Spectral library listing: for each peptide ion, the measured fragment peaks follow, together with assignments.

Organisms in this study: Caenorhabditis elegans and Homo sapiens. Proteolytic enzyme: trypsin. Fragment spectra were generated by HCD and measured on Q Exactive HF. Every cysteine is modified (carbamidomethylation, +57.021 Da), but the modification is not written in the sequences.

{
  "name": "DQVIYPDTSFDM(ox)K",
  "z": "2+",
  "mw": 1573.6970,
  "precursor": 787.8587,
  "productMz": [110.0717,120.0811,129.1026,133.0609,136.0757,147.1128,152.0704,175.1190,185.1652,187.1443,213.1599,215.1390,216.0987,226.0819,227.0663,237.1352,244.0928,251.1380,294.1477,343.1607,366.1774,374.1524,456.2502,465.2463,579.2803,663.2629,680.3308,744.3170,830.3915,834.3762,892.4045,956.4048,988.4854,997.4388,1055.4680,1087.5769,1110.5236,1119.4585,1209.5924,1295.5923],
  "rel": [19,7,8,14,17,9,11,10,6,10,5,5,5,5,10,5,100,6,10,58,23,4,7,7,5,8,5,6,6,5,20,20,9,10,12,6,13,11,8,6],
  "ion": ["","F immonium","y1-H2O","","Y immonium","y1","","","internal VI-CO","","internal VI","","a2","b2-H2O","b2-NH3","","b2","","y2","b3","","","b4","","y5-CH4SO","internal PDTSFD","","y6","","","y8-CH4SO","y8","","","y9-CH4SO","","","y9","",""]
}
ID confidence: confident, 99%